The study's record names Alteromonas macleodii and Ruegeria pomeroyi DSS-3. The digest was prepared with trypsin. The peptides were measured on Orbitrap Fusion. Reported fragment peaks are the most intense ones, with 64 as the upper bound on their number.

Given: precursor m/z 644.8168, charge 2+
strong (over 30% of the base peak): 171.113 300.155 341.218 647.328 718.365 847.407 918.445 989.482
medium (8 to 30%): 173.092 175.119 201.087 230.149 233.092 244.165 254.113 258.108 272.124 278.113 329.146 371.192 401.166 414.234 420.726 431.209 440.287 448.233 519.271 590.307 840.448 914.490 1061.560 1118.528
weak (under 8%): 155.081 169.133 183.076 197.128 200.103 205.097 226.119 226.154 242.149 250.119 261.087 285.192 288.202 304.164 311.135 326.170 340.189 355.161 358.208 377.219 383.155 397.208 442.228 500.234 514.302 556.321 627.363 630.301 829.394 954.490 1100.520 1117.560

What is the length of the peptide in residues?
13 residues.

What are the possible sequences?
  GIEAAEAGAAC(cam)LR [99%]

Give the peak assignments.
  175.12 y1
  288.20 y2
  448.23 y3
  519.27 y4
  590.31 y5
  647.33 y6
  718.37 y7
  847.41 y8
  918.45 y9
  989.48 y10
  1118.53 y11
  171.11 b2
  300.16 b3
  371.19 b4
  442.23 b5
  431.21 y3-NH3
  630.30 y6-NH3
  829.39 y8-H2O
  1100.52 y11-H2O
  414.23 a5
  173.09 internal EA-CO
  183.08 internal EA-H2O
  200.10 internal AGA
  201.09 internal EA
  254.11 internal EAA-H2O
  258.11 internal EAG
  272.12 internal EAA
  329.15 internal AEAG
  401.17 internal EAAE

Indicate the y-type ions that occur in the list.
y1, y2, y3, y4, y5, y6, y7, y8, y9, y10 and y11.